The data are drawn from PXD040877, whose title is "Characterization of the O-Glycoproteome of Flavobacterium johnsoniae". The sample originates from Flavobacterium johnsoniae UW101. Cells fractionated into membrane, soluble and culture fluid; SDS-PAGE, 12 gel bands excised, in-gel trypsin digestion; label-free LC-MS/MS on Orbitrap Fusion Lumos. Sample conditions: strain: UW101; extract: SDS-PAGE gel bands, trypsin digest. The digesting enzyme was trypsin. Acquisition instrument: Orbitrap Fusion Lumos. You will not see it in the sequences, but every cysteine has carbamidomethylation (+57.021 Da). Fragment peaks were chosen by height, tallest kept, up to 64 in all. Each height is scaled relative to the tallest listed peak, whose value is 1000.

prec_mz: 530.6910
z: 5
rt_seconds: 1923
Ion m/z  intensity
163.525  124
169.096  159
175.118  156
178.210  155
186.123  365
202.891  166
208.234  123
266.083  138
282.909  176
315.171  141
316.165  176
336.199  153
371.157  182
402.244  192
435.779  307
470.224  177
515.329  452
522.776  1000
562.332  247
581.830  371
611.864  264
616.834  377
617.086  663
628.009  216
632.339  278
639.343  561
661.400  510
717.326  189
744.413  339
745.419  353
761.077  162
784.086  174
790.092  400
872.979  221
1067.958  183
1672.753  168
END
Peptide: GKPSDAVLHKEPLN[Deamidated]YENIKLVQR
Confidence in the match: high
Precursor error: -3.8 ppm | Matched intensity: 37% | Bonds covered: 10 of 22 | Protein: succinate dehydrogenase (Fjoh_0676, A5FM52) | Position in protein: 641-663 | Neutral mass: 2648.419 Da | Order not shown by the fragments: G1-K2, P3-L8, K10-E11, P12-L13, Y15-E16, N17-K19, V21-Q22
Peak assignments: 175.118 y1 +R, 402.244 y3 +VQ, 515.329 y4 +L, 435.779 y7^2+ +NIK, 581.830 y9^2+ +YE, 639.343 y10^2+ +N[Deamidated], 744.413 y12^2+ +PL, 872.979 y14^2+ +KE, 628.009 y15^3+ +H, 186.123 b2 +GK, 169.096 b2-17, 371.157 int PSDA, 470.224 int PSDAV